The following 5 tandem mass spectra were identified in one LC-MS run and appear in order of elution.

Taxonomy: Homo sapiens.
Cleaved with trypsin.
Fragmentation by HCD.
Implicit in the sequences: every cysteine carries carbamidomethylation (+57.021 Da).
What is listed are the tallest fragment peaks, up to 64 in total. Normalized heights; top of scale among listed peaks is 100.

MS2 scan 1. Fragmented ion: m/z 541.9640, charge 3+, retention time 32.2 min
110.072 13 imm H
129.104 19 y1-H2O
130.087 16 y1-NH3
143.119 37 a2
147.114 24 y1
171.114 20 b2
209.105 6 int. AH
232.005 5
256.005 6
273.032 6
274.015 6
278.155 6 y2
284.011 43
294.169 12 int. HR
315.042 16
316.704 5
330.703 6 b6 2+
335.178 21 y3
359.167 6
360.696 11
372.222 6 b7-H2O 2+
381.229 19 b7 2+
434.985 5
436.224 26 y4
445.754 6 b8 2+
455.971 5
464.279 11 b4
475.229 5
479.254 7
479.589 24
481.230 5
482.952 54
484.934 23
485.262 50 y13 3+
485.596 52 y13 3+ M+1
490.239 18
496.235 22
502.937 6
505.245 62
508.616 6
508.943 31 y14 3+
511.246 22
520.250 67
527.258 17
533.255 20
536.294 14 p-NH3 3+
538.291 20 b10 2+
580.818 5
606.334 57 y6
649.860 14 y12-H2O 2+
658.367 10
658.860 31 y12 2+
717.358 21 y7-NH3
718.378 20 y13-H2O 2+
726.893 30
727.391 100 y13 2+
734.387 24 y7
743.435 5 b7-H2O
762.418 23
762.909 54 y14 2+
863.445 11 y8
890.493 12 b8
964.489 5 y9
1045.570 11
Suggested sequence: VAHRPVTQ(+0.98)QGLTGMK
Confidence: confident, 99%
Also possible: nothing close
Molecular formula: C69H118N22O21S | Calculated monoisotopic mass: 1622.8563 Da | Precursor error: +8.6 ppm | Matched intensity: 58%

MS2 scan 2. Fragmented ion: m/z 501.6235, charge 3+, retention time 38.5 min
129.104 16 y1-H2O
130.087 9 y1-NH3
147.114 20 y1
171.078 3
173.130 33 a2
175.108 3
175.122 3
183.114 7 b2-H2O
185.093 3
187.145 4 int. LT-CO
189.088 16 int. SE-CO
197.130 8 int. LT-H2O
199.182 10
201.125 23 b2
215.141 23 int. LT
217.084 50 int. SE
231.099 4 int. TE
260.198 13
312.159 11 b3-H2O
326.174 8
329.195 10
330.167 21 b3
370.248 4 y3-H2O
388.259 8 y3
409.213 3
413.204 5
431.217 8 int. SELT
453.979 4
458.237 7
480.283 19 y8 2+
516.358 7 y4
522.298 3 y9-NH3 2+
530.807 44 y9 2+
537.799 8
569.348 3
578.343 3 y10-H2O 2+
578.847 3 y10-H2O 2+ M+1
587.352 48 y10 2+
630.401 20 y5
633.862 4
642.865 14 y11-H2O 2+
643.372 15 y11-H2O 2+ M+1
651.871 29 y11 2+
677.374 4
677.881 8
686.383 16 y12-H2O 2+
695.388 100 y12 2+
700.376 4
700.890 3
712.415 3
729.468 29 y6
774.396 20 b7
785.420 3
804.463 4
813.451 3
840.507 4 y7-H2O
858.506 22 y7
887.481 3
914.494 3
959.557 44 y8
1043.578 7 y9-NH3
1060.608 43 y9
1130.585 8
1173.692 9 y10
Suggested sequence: ISELTTEVNKLQK
Confidence: confident, 98%
Also possible: nothing close
Molecular formula: C65H115N17O23 | Calculated monoisotopic mass: 1501.8352 Da | Precursor error: +9.0 ppm | Matched intensity: 85%

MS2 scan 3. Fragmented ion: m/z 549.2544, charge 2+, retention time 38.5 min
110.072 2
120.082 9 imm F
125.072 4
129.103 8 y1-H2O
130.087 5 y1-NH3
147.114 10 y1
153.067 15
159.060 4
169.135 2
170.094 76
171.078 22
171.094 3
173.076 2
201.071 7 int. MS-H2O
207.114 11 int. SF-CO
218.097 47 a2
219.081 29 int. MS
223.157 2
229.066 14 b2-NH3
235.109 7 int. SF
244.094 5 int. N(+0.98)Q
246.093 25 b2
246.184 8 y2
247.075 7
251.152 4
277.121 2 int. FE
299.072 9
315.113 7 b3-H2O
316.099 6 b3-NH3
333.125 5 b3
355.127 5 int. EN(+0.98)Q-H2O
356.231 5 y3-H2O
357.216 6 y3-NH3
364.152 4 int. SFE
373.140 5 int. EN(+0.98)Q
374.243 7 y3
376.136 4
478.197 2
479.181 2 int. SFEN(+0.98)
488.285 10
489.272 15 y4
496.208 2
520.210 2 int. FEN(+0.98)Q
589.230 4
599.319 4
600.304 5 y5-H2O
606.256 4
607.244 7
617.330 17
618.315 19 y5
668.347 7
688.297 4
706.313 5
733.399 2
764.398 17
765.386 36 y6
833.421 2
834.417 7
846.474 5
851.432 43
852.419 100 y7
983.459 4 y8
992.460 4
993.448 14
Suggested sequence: NMSFEN(+0.98)QVK
Confidence: confident, 99%
Also possible: nothing close
Molecular formula: C46H72N12O17S | Calculated monoisotopic mass: 1096.4859 Da | Precursor error: +7.6 ppm | Matched intensity: 57%

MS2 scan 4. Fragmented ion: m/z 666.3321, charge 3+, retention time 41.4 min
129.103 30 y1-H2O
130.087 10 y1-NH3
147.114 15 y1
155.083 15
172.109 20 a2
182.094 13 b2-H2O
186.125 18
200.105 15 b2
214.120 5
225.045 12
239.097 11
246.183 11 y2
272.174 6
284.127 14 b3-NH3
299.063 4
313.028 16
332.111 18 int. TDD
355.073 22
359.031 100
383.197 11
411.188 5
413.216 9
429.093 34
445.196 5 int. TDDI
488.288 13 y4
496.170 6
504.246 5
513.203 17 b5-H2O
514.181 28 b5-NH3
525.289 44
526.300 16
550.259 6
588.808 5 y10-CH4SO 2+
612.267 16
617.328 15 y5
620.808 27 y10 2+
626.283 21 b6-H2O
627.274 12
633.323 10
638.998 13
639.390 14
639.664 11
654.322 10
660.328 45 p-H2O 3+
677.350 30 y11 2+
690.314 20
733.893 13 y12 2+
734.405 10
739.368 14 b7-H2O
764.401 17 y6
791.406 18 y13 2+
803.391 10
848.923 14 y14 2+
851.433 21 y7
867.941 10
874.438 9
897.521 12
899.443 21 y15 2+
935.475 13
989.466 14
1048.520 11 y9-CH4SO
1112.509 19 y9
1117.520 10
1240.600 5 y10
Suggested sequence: QATDDIIKNM(+15.99)SFENQVK
Confidence: confident, 99%
Also possible: nothing close
Molecular formula: C84H137N23O31S | Calculated monoisotopic mass: 1995.9572 Da | Precursor error: +8.7 ppm | Matched intensity: 48%

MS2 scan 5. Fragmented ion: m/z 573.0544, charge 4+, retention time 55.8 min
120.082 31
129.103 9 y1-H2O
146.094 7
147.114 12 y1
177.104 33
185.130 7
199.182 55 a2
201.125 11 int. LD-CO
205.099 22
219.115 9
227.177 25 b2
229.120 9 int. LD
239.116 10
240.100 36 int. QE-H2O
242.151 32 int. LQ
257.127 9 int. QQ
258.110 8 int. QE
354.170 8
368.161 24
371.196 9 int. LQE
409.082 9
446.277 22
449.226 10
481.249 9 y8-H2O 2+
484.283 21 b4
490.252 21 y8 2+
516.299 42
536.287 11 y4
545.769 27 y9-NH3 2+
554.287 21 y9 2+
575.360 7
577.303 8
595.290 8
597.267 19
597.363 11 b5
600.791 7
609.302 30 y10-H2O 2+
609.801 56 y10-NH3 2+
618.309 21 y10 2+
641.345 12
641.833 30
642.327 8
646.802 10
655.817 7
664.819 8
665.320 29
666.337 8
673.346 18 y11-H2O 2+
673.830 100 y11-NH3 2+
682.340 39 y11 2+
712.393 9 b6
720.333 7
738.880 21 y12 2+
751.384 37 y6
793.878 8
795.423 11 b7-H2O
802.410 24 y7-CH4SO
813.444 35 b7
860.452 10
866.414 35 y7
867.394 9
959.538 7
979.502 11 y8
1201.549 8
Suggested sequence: LLQELDTLQQQLDSQNM(+15.99)KK
Confidence: confident, 99%
Also possible: nothing close
Molecular formula: C96H165N27O35S | Calculated monoisotopic mass: 2288.1682 Da | Precursor error: +8.8 ppm | Matched intensity: 64%